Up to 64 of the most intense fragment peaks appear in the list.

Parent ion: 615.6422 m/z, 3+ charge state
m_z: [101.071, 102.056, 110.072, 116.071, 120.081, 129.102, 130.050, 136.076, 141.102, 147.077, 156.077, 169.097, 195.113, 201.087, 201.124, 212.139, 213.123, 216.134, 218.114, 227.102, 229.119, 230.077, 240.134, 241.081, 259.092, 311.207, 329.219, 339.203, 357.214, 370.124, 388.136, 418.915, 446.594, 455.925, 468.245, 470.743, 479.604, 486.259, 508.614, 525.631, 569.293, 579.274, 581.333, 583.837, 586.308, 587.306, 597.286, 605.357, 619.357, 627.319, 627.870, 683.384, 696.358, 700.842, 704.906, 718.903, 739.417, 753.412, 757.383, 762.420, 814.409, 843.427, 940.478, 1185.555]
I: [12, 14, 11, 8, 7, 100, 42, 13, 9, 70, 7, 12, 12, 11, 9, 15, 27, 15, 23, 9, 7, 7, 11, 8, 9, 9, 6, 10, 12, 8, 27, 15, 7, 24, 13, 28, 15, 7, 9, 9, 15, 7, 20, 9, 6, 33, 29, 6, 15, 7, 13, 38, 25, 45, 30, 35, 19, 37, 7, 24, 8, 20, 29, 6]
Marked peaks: 147.077 y1 +Q, 218.114 y2 +A, 216.134 b2 +SK, 586.308 b10(2+), 700.842 b12(2+) +ND, 757.383 b13(2+) +I, 814.409 b14(2+) +N, 130.050 y1-NH3, 201.087 y2-NH3, 101.071 imm(Q), 102.056 imm(E)
Peptide: SKNDETVRQLNDINAQ
Assignment confidence: 90%
Monoisotopic mass: 1843.9024 Da; Explained intensity: 22%; Neutral mass: 1843.905 Da; Residues the ladder does not order: S1-K2, N3-L10, N11-D12

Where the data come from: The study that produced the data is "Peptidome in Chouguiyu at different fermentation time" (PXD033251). The sample under study is from Siniperca chuatsi. Fish homogenised in 0.01 M HCl, ethanol precipitation of protein, desalting, lyophilisation, Oasis HLB and MCX cleanup; Easy-nLC 1200 C18 90 min gradient, Q Exactive HF-X positive mode, m/z 350-1500, data-dependent top-20 MS/MS. Recorded for this sample: material: fermented fish (Chouguiyu); treatment: spontaneous fermentation; time: 8 days fermentation; extract: peptide extract (0.01 M HCl, ethanol deproteinised). The spectra come from peptides that were not subjected to protease digestion. Note that fragmentation was by HCD.